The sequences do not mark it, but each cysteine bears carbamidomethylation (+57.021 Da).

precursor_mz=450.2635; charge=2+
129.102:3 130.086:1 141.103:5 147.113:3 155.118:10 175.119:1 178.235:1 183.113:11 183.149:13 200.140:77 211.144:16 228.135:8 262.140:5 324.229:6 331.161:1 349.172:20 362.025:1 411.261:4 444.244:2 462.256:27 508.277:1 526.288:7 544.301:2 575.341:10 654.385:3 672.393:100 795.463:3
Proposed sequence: NIPIISDK
Assignment confidence: 70%
Other possibilities: NIPLISDK, probability 30%
Mass alone cannot separate the I and L versions.
Precursor neutral mass: 898.512 Da
Explained peaks (best match):
y1-H2O+: 129.102
y1-NH3+: 130.086
y1+: 147.113
int. IP-CO: 183.149
a2+: 200.140
int. IP: 211.144
b2+: 228.135
y2+: 262.140
int. IPI: 324.229
y3-H2O+: 331.161
y3+: 349.172
int. PIIS: 411.261
y4-H2O+: 444.244
y4+: 462.256
int. PIISD: 526.288
y5+: 575.341
y6-H2O+: 654.385
y6+: 672.393

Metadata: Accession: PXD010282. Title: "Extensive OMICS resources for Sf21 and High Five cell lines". Species in the dataset: Spodoptera frugiperda and Trichoplusia ni. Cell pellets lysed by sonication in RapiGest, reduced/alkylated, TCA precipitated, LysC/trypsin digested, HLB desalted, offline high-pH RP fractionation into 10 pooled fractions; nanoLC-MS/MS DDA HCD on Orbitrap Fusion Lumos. Recorded for this sample: strain: High Five; material: cells; extract: tryptic peptides, high pH reversed-phase prefractionated; method: MaxQuant Andromeda peak list, HCD FTMS. Digest: trypsin. The software merged each recognised isotope cluster into one peak at charge 1.